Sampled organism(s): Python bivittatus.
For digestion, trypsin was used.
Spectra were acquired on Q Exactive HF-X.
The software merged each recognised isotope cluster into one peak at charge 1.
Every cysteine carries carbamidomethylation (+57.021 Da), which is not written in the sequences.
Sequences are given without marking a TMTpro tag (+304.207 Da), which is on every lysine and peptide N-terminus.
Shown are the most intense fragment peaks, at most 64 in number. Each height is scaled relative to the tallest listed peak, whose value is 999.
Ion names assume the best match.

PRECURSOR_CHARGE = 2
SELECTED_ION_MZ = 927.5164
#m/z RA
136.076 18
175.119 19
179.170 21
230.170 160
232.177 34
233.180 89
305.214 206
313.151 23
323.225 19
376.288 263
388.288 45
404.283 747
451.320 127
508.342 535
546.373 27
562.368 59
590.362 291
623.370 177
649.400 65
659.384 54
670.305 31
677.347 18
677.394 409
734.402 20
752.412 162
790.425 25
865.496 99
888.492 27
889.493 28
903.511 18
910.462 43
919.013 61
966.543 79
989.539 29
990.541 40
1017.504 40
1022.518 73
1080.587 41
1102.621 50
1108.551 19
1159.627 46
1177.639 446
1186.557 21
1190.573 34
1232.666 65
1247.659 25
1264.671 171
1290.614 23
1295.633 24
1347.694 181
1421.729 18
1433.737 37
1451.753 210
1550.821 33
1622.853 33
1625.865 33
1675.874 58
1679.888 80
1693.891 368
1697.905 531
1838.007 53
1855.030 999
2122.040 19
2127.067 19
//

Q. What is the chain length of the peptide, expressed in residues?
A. Residue count: 11.

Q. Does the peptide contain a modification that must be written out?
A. None to report.

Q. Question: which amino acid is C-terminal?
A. K, that is, lysine.

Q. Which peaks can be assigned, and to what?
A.
ion	m/z
y1 +K	451.320
y2 +G	508.342
y3 +D	623.370
y4 +E	752.412
y5 +L	865.496
y6 +T	966.543
y7 +N	1080.587
y8 +P	1177.639
y9 +S	1264.671
b1 +V	404.283
b2 +W	590.362
b3 +S	677.394
b5 +PN	888.492
b6 +T	989.539
b7 +L	1102.621
y4-H2O	734.402
y8-H2O	1159.627
b3-H2O	659.384
a1	376.288
a2	562.368
a3	649.400
int PNT	313.151
int PNTLED	670.305
intact tag	305.214
b5 isotope	889.493

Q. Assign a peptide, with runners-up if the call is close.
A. {"VWSPNTLEDGK": 0.99}

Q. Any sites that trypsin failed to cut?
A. Zero.

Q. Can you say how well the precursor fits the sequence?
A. theoretical_mz=927.5163; error=+0.1 ppm.